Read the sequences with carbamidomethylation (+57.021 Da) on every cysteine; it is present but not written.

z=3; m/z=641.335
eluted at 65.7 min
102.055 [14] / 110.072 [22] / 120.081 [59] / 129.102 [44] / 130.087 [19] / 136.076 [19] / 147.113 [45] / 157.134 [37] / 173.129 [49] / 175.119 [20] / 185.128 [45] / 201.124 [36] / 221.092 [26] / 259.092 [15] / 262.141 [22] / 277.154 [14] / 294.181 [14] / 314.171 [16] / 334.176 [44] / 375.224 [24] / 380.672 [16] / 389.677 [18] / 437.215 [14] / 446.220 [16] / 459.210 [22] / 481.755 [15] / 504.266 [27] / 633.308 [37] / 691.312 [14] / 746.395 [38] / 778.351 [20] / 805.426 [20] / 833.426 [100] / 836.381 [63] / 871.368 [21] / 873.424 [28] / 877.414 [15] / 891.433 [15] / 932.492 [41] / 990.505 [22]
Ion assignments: 102.06 is imm. E, 110.07 is imm. H, 129.10 is y1-H2O, 130.09 is y1-NH3, 147.11 is y1, 173.13 is int(SL-CO), 201.12 is int(SL), 259.09 is int(EE), 262.14 is y2, 375.22 is y3, 437.22 is b8-H2O++, 446.22 is b8++, 459.21 is int(SLEE), 504.27 is y4, 633.31 is y5, 691.31 is int(PNLHND), 746.40 is y6, 833.43 is y7, 873.42 is b8-H2O, 891.43 is b8, 932.49 is y8, 990.51 is b9
Leading candidate: LPNLHNDSVVSLEEIDK (99%)
Mods: none
Theoretical neutral mass: 1920.9793 Da
Intensity explained: 58%
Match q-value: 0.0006
Protein: Calcineurin-binding protein cabin-1 (CABIN1, Q9Y6J0)
Species: Homo sapiens
Precursor neutral mass: 1920.983 Da
Residues the ladder does not order: L1-S8

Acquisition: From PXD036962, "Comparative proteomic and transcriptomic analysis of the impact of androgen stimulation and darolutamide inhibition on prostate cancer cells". Organism(s): Homo sapiens. VCaP cells lysed in 5% SDS, trypsin digestion (S-trap), high-pH reverse phase fractionation into 6 fractions, 2 h nanoLC-MS/MS on Q Exactive Plus, label-free quantification with MaxQuant. The sample: strain: VCaP; material: prostate cancer cell line. Enzyme used for proteolysis: trypsin. MS2 spectra: HCD, acquired on Q Exactive Plus.